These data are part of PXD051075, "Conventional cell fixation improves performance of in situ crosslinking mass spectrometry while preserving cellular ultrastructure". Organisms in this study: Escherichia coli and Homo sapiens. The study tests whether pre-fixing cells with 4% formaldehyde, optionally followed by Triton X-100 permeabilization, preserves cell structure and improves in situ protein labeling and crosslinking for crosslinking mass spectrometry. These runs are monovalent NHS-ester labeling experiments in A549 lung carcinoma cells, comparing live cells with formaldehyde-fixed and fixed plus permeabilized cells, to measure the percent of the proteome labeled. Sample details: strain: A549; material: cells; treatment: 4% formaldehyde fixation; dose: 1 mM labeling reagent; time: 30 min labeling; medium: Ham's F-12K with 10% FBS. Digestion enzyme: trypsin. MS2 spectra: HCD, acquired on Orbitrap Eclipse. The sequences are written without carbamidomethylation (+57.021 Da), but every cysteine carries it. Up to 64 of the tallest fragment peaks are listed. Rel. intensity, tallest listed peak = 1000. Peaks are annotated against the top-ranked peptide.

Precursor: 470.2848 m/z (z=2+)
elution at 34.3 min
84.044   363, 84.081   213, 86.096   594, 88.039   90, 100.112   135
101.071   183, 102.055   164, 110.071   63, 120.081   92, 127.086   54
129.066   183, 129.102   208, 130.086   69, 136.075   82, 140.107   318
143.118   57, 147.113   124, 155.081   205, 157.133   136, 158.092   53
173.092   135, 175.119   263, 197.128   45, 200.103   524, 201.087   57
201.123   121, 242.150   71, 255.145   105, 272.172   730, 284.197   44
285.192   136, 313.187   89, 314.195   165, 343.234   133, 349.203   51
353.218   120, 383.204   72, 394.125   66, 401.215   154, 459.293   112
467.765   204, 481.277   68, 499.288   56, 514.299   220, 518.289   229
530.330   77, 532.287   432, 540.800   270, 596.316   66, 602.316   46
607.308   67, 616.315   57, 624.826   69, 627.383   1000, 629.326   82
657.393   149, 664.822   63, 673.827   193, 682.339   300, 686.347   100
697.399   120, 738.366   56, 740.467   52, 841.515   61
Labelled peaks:
ion	m/z
Imm-K-NH3	84.081
Imm-L/I	86.096
a(2)	101.071
b(2)	129.066
y(1)-H2O	129.102
y(1)-NH3	130.086
y(1)	147.113
b(3)	200.103
y(2)-NH3	201.123
a(4)	285.192
b(4)	313.187
y(6)²⁺	314.195
internal-PAK(prop)	353.218
y(4)	459.293
b(6)	481.277
y(5)	530.330
y(6)	627.383
y(7)	740.467
Leading candidate: GAAIPAK(prop)GAK (highly likely)
Modified residues: propionylation on K7 | Monoisotopic mass: 938.5549 Da | Explained intensity: 38% | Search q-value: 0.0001 | Measured neutral mass: 938.555 Da